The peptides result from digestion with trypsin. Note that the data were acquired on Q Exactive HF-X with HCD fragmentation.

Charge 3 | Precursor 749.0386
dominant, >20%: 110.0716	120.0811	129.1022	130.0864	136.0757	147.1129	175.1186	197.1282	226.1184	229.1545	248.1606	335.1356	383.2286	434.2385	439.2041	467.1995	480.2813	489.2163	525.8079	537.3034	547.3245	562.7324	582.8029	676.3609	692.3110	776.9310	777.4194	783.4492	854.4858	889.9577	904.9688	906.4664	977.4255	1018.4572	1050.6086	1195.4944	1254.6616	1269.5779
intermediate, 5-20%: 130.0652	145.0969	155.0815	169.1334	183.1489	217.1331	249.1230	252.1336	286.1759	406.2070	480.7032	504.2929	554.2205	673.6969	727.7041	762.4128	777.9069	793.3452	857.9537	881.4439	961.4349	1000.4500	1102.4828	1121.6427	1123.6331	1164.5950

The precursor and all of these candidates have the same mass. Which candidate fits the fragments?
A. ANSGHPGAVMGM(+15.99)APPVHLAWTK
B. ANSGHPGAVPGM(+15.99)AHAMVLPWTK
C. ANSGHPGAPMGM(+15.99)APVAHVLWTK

ANSGHPGAPMGM(+15.99)APVAHVLWTK, candidate C.

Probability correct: 95%
Peak assignments:
147.1129 → y1
248.1606 → y2
434.2385 → y3
547.3245 → y4
783.4492 → y6
854.4858 → y7
1050.6086 → y9
525.8079 → y9²⁺
1121.6427 → y10
889.9577 → y17²⁺
467.1995 → b5
692.3110 → b8
977.4255 → b11
489.2163 → b11²⁺
562.7324 → b12²⁺
1195.4944 → b13
129.1022 → y1-H2O
130.0864 → y1-NH3
857.9537 → y17-CH4SO²⁺
881.4439 → y17-NH3²⁺
480.7032 → b11-NH3²⁺
554.2205 → b12-NH3²⁺
439.2041 → a5
727.7041 → precursor-CH4SO³⁺
155.0815 → internal-PG
169.1334 → internal-PV-CO
197.1282 → internal-PV
226.1184 → internal-PGA
504.2929 → internal-PVAHV
110.0716 → immonium H